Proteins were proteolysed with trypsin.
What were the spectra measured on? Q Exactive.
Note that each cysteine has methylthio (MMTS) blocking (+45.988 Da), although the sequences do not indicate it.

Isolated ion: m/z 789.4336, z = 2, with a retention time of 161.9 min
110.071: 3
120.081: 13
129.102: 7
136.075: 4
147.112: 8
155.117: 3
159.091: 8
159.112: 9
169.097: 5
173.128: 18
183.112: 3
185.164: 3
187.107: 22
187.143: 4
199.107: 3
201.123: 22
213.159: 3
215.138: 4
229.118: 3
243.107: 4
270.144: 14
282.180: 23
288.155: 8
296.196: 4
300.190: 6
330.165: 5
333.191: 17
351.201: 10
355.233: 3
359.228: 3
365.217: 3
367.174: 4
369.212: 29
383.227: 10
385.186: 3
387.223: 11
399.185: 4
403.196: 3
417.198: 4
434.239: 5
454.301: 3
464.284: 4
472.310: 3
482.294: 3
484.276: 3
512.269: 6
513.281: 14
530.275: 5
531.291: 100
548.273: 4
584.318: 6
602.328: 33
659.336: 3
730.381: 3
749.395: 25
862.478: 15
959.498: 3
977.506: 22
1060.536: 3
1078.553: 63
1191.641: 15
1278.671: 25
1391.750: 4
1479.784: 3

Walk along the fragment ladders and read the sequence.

A precursor at m/z 789.4336 with charge 2+ means a neutral mass of 1576.853 Da.

For the y series, read from the C-terminus and start from water plus a proton (19.018):
y1 147.112: +128.094 = K
y2 333.191: +186.079 = W
y3 434.239: +101.048 = T
y4 531.291: +97.052 = P
y5 602.328: +71.037 = A
y6 749.395: +147.067 = F
y7 862.478: +113.083 = L/I
y8 977.506: +115.028 = D
y9 1078.553: +101.047 = T
y10 1191.641: +113.088 = L/I
y11 1278.671: +87.030 = S
y12 1391.750: +113.079 = L/I
From the end of the y ladder to the whole peptide (MH+): 186.11 = tentatively S + V, order unknown

Reading the b ions from the N-terminus, with a proton (1.007) as the start:
b2 187.107: +186.100 = tentatively S + V, order unknown
b3 300.190: +113.083 = L/I
b4 387.223: +87.033 = S

These steps get as far as [gap 186.100]LSLTDLFAPTWK, leaving the gaps open. L = Leu or Ile.

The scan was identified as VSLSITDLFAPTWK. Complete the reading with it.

- VS: calculated 186.100, observed 186.100
Its calculated mass is 1576.850 Da, and the precursor gives 1576.853.

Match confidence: 0.99
Fragment annotation:
- 120.081: imm. F
- 129.102: y1-H2O
- 147.112: y1
- 159.091: imm. W
- 159.112: a2
- 169.097: b2-H2O
- 173.128: internal-SL-CO
- 183.112: internal-SL-H2O
- 187.107: b2
- 187.143: internal-IT-CO
- 199.107: internal-PT
- 201.123: internal-SL
- 215.138: internal-IT
- 229.118: internal-DL
- 270.144: internal-APT
- 282.180: b3-H2O
- 288.155: internal-SLS
- 300.190: b3
- 330.165: internal-ITD
- 333.191: y2
- 359.228: a4
- 367.174: internal-PTW-H2O
- 369.212: b4-H2O
- 385.186: internal-PTW
- 387.223: b4
- 417.198: internal-SITD
- 434.239: y3
- 482.294: b5-H2O
- 513.281: y4-H2O
- 531.291: y4
- 584.318: y5-H2O
- 602.328: y5
- 749.395: y6
- 862.478: y7
- 959.498: y8-H2O
- 977.506: y8
- 1060.536: y9-H2O
- 1078.553: y9
- 1191.641: y10
- 1278.671: y11
- 1391.750: y12